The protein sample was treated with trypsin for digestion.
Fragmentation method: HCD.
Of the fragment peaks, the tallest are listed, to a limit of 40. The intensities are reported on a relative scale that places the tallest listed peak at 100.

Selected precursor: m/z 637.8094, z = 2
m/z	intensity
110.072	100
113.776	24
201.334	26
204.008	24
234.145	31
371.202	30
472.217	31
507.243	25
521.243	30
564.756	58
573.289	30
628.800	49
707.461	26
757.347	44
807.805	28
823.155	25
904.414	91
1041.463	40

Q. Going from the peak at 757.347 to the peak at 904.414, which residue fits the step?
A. Between the peaks lies a gap of 147.067, matching phenylalanine (F), for which the residue mass is 147.068.

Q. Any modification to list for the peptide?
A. The answer is no.

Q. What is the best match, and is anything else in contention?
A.
#1 RAEDGVEFHSK, confident

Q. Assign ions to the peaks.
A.
immonium H: 110.072
y2: 234.145
y3: 371.202
b4: 472.217
b9++: 521.243
b10++: 564.756
parent-H2O++: 628.800
b7: 757.347
b8: 904.414
b9: 1041.463

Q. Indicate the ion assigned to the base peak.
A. m/z 110.072: immonium H, the immonium ion of histidine.

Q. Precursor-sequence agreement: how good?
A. By calculation the m/z is 637.8098, which means an error of -0.7 ppm.

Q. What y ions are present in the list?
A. y2 and y3.

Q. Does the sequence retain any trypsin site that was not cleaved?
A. 1: after R1.